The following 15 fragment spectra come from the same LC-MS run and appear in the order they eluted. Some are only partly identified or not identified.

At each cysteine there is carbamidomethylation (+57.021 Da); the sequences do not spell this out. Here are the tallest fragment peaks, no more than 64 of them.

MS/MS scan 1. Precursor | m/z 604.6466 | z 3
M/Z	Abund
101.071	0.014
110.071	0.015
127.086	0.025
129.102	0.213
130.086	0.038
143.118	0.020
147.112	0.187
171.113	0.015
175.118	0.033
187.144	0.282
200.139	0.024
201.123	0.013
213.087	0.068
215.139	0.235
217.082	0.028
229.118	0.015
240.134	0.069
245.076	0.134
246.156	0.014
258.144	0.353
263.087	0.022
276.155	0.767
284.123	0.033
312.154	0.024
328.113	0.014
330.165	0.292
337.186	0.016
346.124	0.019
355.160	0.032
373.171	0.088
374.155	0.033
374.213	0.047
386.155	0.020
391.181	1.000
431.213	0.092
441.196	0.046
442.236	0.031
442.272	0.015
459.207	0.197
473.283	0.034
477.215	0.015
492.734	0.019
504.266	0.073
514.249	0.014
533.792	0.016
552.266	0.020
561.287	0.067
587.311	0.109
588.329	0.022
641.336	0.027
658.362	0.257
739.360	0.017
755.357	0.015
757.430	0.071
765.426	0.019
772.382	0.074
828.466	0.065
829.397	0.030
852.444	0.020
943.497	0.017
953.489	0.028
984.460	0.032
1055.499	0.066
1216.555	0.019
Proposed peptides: {"AKIESENPDAVANVQAR": "90%"}
Matched peaks: 175.12 (y1 +R); 246.16 (y2 +A); 374.21 (y3 +Q); 473.28 (y4 +V); 658.36 (y6 +AN); 757.43 (y7 +V); 828.47 (y8 +A); 943.50 (y9 +D); 200.14 (b2 +AK); 772.38 (b7); 984.46 (b9 +PD); 492.73 (b9^2); 1055.50 (b10 +A); 641.34 (y6-NH3); 755.36 (b7-NH3); 101.07 (imm. Q)

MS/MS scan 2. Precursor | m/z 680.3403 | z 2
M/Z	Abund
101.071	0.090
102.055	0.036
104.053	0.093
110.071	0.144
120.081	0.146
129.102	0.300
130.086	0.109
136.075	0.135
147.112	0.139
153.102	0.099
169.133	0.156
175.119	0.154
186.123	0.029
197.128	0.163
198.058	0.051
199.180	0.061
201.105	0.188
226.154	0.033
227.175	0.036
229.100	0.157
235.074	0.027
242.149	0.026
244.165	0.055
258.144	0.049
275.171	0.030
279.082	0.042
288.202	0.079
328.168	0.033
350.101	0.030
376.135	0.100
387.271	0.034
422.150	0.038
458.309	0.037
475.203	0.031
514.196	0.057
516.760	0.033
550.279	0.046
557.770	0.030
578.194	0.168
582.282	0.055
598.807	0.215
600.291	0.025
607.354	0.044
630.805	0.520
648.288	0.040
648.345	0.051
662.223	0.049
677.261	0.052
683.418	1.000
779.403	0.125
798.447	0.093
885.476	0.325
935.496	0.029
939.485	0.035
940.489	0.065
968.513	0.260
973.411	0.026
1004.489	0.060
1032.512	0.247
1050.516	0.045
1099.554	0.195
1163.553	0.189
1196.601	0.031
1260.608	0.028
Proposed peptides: {"VPMM(+15.99)SDPQAVLR": "99%"}
Matched peaks: 175.12 (y1 +R); 288.20 (y2 +L); 387.27 (y3 +V); 458.31 (y4 +A); 683.42 (y6 +PQ); 798.45 (y7 +D); 885.48 (y8 +S); 1032.51 (y9 +M(+15.99)); 516.76 (y9^2); 1163.55 (y10 +M); 582.28 (y10^2); 1260.61 (y11 +P); 630.81 (y11^2); 197.13 (b2 +VP); 328.17 (b3 +M); 475.20 (b4 +M(+15.99)); 677.26 (b6 +SD); 973.41 (b9 +PQA); 968.51 (y9-CH4SO); 1099.55 (y10-CH4SO); 550.28 (y10-CH4SO^2); 1196.60 (y11-CH4SO); 598.81 (y11-CH4SO^2); 169.13 (a2); 648.35 (precursor-CH4SO^2); 201.11 (int. PM-CO); 229.10 (int. PM); 235.07 (int. M(+15.99)S); 279.08 (int. MM(+15.99)); 350.10 (int. M(+15.99)SD); 376.14 (int. PMM(+15.99)); 578.19 (int. PMM(+15.99)SD); 101.07 (imm. Q); 104.05 (imm. M)

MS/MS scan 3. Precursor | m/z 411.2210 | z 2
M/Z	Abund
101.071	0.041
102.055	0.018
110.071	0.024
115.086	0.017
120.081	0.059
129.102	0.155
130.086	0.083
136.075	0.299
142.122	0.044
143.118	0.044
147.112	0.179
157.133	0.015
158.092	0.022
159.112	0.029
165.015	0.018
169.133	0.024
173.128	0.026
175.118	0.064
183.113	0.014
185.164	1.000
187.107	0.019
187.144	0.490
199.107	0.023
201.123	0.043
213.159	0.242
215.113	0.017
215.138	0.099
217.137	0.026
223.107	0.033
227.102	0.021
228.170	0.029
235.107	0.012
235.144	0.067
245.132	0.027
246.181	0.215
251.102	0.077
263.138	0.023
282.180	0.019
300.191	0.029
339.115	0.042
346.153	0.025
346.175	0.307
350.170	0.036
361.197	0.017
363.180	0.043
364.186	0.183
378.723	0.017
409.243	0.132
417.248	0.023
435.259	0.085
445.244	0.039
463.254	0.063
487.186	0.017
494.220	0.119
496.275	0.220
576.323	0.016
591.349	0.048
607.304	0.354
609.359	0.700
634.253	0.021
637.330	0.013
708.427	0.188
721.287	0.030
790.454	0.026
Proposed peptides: {"TILMMGR": "75%"}
Matched peaks: 175.12 (y1 +R); 363.18 (y3 +MG); 494.22 (y4 +M); 607.30 (y5 +L); 215.14 (b2 +TI); 158.09 (y1-NH3); 215.11 (y2-NH3); 346.15 (y3-NH3); 187.14 (a2)

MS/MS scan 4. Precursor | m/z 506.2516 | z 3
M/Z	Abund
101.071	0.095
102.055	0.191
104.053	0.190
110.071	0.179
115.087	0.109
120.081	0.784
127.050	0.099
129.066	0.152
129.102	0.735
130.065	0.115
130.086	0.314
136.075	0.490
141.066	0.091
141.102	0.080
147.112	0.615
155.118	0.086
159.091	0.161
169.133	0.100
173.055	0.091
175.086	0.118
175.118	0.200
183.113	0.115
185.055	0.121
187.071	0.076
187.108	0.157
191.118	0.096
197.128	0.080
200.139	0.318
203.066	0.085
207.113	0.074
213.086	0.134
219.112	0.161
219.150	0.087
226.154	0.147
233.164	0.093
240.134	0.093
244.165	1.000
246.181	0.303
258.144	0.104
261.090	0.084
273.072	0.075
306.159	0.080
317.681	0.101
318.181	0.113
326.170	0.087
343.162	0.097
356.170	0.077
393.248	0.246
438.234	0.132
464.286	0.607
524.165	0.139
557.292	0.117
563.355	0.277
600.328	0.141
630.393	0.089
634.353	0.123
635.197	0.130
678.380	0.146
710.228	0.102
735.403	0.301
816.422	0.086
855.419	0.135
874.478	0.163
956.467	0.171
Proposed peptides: {"NLFWTSYDTNKK": "60%"}
Matched peaks: 147.11 (y1 +K); 855.42 (y7); 956.47 (y8 +T); 129.10 (y1-H2O); 130.09 (y1-NH3); 200.14 (a2); 120.08 (imm. F); 136.08 (imm. Y); 159.09 (imm. W)

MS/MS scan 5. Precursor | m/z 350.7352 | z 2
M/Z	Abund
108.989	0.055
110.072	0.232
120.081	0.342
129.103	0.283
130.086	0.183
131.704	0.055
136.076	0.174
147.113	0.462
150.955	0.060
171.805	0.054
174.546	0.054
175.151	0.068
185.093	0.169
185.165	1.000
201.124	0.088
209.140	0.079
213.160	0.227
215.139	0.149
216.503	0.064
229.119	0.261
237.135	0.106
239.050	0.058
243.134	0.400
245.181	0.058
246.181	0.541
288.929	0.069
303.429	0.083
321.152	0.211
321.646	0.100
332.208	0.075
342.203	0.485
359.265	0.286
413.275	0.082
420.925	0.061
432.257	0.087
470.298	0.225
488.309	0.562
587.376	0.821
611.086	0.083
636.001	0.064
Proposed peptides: no peptide assigned

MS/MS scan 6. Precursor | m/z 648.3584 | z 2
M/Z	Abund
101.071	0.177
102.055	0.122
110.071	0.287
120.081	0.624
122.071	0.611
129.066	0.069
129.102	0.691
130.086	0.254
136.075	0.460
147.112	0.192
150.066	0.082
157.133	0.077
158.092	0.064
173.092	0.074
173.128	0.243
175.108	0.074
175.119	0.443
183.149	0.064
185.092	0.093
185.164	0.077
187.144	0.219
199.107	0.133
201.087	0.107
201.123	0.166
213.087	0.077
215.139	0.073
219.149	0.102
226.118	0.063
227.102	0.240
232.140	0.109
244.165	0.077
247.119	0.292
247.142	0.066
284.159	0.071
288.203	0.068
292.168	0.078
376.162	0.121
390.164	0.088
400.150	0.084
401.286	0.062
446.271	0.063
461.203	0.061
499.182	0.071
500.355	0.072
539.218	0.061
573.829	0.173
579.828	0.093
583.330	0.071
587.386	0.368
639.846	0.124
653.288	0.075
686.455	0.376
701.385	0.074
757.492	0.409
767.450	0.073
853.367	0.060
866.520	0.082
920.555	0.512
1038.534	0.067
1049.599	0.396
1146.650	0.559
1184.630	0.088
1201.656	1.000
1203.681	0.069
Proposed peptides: {"(-17.03)-QQNNAAVKIQAK": "65%"}
Matched peaks: 147.11 (y1 +K); 587.39 (y5); 686.46 (y6 +V); 757.49 (y7 +A); 539.22 (b5); 129.10 (y1-H2O); 130.09 (y1-NH3); 201.12 (y2-NH3); 639.85 (precursor-NH3^2); 101.07 (imm. Q)

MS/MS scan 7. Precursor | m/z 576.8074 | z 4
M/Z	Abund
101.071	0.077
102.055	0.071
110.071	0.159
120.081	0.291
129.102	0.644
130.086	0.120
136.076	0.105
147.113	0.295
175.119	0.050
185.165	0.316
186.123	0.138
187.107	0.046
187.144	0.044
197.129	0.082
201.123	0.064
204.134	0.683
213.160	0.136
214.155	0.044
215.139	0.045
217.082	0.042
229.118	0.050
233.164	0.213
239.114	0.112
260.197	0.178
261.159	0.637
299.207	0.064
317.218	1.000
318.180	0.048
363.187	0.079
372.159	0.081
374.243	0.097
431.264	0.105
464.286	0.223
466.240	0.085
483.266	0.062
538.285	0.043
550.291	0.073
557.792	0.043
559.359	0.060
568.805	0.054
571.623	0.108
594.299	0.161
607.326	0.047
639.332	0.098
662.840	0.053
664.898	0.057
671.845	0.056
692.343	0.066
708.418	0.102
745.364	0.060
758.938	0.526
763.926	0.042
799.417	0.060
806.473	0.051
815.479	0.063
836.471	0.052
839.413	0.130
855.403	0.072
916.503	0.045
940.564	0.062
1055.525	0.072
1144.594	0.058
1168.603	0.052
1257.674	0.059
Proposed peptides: unidentified

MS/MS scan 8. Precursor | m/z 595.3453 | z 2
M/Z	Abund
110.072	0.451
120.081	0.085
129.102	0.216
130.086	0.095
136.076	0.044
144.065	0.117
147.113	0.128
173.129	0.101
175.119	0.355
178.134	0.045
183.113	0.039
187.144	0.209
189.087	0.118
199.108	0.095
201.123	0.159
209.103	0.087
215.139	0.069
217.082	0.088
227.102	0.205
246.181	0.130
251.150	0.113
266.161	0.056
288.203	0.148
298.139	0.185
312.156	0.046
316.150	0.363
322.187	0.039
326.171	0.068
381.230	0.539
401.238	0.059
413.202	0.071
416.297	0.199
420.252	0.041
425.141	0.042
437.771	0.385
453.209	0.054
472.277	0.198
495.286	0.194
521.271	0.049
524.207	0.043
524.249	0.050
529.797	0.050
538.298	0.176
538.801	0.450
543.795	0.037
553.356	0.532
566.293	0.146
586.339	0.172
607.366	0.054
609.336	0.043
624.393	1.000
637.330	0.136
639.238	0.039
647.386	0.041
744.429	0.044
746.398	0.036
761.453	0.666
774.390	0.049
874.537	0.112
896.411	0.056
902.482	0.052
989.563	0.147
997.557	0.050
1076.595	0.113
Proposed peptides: no peptide assigned

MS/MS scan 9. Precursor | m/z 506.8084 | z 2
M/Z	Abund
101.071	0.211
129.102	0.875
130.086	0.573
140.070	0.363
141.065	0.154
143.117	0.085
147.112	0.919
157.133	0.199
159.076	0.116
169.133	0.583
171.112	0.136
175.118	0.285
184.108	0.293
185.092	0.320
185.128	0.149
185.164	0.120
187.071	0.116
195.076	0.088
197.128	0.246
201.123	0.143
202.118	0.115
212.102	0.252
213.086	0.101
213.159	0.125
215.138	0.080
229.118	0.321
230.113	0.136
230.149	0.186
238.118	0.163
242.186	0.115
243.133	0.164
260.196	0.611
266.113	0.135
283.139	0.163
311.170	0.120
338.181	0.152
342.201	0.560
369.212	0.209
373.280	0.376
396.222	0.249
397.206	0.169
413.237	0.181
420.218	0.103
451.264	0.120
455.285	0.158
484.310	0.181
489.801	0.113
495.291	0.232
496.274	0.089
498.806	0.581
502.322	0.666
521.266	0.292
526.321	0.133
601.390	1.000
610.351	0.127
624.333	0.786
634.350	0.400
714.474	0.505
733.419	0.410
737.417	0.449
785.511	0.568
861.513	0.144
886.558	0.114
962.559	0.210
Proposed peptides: no reliable match

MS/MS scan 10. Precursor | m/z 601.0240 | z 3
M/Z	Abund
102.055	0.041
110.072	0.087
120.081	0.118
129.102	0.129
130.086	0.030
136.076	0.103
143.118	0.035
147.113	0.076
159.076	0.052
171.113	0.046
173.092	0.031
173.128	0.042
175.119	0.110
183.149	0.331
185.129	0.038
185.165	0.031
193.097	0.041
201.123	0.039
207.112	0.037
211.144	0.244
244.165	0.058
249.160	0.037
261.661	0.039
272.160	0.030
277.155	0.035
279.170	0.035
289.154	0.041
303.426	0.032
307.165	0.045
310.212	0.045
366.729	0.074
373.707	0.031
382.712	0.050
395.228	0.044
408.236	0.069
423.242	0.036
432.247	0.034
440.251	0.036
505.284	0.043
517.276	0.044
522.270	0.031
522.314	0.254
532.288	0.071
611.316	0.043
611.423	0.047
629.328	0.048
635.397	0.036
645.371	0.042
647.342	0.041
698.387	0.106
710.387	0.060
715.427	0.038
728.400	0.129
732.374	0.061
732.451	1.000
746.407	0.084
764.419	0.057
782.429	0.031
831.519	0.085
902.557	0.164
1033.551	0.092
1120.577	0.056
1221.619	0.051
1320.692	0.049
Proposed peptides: no reliable match
Part of the spectrum fits: TGIPIVTSPYQIHFTK [z=3] - 147.11 (y1); 159.08 (b2); 272.16 (b3); 395.23 (y3); 532.29 (y4); 645.37 (y5); 1033.55 (y8); 1120.58 (y9); 1221.62 (y10); 1320.69 (y11)

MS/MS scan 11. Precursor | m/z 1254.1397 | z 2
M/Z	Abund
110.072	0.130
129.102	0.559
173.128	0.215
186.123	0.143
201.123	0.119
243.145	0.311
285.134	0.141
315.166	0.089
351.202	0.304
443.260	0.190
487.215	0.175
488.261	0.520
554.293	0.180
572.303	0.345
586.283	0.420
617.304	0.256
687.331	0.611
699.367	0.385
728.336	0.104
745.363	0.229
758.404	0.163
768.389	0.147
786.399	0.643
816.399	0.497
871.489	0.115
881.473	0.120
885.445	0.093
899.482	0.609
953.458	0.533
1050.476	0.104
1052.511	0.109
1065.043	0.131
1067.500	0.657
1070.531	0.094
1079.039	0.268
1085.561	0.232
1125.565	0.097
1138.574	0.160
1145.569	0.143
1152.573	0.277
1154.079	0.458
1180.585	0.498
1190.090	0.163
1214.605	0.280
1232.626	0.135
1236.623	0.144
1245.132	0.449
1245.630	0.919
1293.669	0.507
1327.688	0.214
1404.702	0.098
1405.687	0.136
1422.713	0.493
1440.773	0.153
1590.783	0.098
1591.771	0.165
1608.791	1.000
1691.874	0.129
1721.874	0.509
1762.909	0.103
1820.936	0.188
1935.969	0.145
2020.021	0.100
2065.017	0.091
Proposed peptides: {"TVGGKEDVIWELLNHAQEHFGK": "99%"}
Matched peaks: 351.20 (y3 +FGK); 488.26 (y4 +H); 617.30 (y5 +E); 745.36 (y6 +Q); 816.40 (y7 +A); 953.46 (y8 +H); 1067.50 (y9 +N); 1180.59 (y10 +L); 1293.67 (y11 +L); 1422.71 (y12 +E); 1608.79 (y13 +W); 1721.87 (y14 +I); 1820.94 (y15 +V); 1935.97 (y16 +D); 2065.02 (y17 +E); 1125.57 (y19^2 +GK); 1154.08 (y20^2 +G); 201.12 (b2 +TV); 315.17 (b4 +GG); 443.26 (b5 +K); 572.30 (b6 +E); 687.33 (b7 +D); 786.40 (b8 +V); 899.48 (b9 +I); 1085.56 (b10 +W); 1214.61 (b11 +E); 1327.69 (b12 +L); 1440.77 (b13 +L); 1691.87 (b15 +NH); 1762.91 (b16 +A); 2020.02 (b18 +QE); 1079.04 (b19^2 +H); 1152.57 (b20^2 +F); 129.10 (y1-H2O); 186.12 (y2-H2O); 728.34 (y6-NH3); 1050.48 (y9-NH3); 1404.70 (y12-H2O); 1405.69 (y12-NH3); 1590.78 (y13-H2O); 1591.77 (y13-NH3); 1145.57 (y20-NH3^2); 554.29 (b6-H2O); 768.39 (b8-H2O); 881.47 (b9-H2O); 1070.53 (b19-NH3^2); 173.13 (a2); 758.40 (a8); 871.49 (a9); 1245.13 (precursor-H2O^2); 1245.63 (precursor-NH3^2); 243.15 (int. GGK); 285.13 (int. HF); 110.07 (imm. H)

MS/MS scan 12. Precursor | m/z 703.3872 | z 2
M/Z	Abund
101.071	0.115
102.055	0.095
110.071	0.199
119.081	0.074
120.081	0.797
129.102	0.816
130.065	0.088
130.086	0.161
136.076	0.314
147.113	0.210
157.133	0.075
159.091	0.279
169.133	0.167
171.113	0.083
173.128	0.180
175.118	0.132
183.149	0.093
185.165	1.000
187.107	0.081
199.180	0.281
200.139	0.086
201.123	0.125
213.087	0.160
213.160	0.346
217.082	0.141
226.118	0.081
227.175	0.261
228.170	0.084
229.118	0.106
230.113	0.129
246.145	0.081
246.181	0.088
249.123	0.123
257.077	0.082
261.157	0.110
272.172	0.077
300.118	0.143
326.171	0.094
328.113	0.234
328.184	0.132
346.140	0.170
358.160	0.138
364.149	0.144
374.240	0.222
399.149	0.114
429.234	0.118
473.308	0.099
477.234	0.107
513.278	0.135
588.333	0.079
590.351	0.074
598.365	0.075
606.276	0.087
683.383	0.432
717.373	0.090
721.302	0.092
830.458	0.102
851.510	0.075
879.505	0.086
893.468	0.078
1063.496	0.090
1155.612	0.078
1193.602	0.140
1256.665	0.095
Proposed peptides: not identified

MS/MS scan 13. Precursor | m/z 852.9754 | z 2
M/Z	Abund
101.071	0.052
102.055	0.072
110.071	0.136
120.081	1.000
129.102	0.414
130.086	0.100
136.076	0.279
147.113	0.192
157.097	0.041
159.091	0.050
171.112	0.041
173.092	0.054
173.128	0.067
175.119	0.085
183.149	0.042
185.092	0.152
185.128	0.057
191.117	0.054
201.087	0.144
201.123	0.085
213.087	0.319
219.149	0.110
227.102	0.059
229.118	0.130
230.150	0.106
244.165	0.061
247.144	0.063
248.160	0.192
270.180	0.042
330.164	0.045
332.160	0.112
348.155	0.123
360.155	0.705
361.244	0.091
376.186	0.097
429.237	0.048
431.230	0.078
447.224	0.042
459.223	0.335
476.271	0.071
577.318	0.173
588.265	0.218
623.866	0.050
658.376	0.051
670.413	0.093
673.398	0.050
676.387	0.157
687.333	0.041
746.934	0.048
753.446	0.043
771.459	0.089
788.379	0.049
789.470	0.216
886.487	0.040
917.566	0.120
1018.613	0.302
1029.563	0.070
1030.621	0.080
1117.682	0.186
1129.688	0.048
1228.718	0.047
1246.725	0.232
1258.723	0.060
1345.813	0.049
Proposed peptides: unidentified

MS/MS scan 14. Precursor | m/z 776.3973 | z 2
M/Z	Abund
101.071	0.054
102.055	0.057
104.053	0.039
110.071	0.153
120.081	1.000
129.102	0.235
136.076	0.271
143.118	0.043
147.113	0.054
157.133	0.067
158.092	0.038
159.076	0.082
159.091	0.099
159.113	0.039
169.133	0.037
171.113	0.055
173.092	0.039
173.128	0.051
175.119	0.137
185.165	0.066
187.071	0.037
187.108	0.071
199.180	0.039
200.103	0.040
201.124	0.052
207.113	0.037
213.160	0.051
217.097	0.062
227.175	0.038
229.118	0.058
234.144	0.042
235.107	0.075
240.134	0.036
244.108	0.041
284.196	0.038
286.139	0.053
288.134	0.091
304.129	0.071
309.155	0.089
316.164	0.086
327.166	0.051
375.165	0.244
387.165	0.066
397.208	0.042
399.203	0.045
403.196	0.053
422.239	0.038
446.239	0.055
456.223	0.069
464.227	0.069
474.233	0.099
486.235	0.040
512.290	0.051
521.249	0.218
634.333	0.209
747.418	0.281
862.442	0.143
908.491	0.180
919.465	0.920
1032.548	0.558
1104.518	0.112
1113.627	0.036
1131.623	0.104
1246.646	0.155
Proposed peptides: not identified

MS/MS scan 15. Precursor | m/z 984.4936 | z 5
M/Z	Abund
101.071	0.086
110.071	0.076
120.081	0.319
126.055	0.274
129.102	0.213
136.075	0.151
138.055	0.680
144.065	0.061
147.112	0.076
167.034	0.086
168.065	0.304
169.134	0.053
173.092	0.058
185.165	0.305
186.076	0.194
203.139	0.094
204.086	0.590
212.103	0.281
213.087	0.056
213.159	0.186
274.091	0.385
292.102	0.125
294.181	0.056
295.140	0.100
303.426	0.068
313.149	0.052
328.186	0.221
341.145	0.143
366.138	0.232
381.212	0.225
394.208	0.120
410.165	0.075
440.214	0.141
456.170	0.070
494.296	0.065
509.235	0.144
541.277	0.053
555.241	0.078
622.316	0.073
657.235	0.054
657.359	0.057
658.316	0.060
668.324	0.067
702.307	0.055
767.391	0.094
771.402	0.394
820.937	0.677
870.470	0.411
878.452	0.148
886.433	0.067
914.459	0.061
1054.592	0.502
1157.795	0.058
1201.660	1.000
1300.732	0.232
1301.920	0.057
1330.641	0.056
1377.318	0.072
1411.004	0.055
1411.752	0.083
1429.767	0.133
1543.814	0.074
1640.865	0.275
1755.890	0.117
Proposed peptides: no peptide assigned

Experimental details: Species in the dataset: Homo sapiens and Mycobacterium tuberculosis H37Rv. Recorded for this sample: material: exhaled breath condensate; extract: total protein, trypsin digest. Digested with trypsin. The data come from Q Exactive HF-X.